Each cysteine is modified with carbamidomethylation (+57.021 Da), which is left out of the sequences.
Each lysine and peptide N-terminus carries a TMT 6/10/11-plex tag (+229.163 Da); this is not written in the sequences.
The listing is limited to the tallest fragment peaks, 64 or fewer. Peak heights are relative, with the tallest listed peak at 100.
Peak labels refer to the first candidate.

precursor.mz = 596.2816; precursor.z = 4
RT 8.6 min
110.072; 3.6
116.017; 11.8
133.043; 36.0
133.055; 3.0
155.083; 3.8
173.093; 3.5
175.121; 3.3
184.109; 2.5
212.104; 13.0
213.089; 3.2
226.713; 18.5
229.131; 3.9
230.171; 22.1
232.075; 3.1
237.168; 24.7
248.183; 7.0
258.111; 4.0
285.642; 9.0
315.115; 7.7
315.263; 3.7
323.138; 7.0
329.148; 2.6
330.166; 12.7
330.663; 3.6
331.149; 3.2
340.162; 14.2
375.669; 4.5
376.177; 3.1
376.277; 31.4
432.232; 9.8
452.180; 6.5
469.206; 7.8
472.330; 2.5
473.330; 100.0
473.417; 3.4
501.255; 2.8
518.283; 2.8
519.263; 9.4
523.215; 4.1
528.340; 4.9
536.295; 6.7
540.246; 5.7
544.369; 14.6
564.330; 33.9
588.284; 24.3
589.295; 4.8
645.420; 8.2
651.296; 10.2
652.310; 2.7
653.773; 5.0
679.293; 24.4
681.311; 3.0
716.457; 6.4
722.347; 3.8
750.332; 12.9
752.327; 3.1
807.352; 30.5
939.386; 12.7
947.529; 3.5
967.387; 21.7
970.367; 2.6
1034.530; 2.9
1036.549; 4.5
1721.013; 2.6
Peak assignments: 376.277 = y1 +K, 473.330 = y2 +P, 237.168 = y2^2+, 544.369 = y3 +A, 645.420 = y4 +T, 716.457 = y5 +A, 947.529 = y7 +AC, 432.232 = b2 +SD, 519.263 = b3 +S, 679.293 = b4 +C, 750.332 = b5 +A, 807.352 = b6 +G, 967.387 = b7 +C, 501.255 = b3-H2O, 651.296 = a4, 722.347 = a5, 939.386 = a7, 155.083 = internal AT-H2O, 173.093 = internal AT, 184.109 = internal PN-CO, 212.104 = internal PN, 232.075 = internal CA, 258.111 = internal QE, 315.115 = internal GCP, 329.148 = internal QEA, 340.162 = internal PNQ, 469.206 = internal PNQE, 540.246 = internal PNQEA, 133.043 = imm(C(cam)), 230.171 = cleaved tag, 652.310 = a4 iso1
Match: SDSCAGCPNQEACATAPK, confident
Error: +6.6 ppm
Bond coverage: 12 of 17
From protein: Cytosolic Fe-S cluster assembly factor NBP35 (NBP35, Q8H1Q2)
Residues whose order the peaks leave open: S1-D2, P8-E11, A12-C13

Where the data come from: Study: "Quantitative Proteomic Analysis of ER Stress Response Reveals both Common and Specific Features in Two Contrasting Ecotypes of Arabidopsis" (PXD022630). The sample was prepared from Arabidopsis thaliana. Enzymatic digestion was performed using trypsin. For these measurements the instrument was Q Exactive and fragmentation was done by HCD.